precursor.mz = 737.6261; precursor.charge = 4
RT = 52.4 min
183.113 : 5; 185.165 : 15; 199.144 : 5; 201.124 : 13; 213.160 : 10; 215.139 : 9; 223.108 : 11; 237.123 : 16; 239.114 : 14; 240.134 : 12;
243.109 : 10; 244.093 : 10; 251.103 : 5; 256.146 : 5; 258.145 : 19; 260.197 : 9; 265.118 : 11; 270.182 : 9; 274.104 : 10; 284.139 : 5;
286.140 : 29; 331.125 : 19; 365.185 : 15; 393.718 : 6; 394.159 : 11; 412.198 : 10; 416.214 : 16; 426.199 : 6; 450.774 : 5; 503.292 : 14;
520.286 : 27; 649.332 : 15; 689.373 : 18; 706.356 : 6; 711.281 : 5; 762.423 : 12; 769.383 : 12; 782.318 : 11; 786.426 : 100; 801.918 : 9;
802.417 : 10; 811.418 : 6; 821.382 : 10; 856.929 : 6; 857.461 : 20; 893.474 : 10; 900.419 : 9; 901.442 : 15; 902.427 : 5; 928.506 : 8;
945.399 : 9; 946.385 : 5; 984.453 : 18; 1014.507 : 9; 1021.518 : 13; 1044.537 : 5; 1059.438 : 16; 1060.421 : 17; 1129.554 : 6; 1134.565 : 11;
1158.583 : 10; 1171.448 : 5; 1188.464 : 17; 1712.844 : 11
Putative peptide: SADGIVLGANVTHPLTQDHQMIC(+57.02)QTLK
Match confidence: fairly high, 90%
Could also be: none found
Modified residues: carbamidomethylation on C23; Calculated monoisotopic mass: 2946.4692 Da; Precursor mass error: +2.1 ppm; Matched intensity: 16%; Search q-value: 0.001; Species: Leishmania mexicana; Order not fixed by the main ion series: S1-D3, I5-V6, L7-H13, P14-D18, C23-T25, L26-K27
Assigned peaks:
  260.197 y2
  274.104 b3
  331.125 b4
  426.199 b5-H2O
  649.332 y5
  762.423 y6
  802.417 y21+++
  856.929 y14++
  893.474 y7
  1021.518 y8
  1158.583 y9
  1712.844 y14

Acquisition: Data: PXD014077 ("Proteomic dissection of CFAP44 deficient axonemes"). The sample was sourced from Leishmania mexicana MHOM/GT/2001/U1103. Conditions of this sample: strain: MHOM/GT/2001/U1103 Cas9 T7; material: flagellar skeletons (axonemes) of promastigotes; genotype: parental (Cas9 T7); extract: detergent- and salt-insoluble flagellar skeleton fraction. Peptides were produced with trypsin as the protease. For these measurements the instrument was Q Exactive and fragmentation was done by HCD.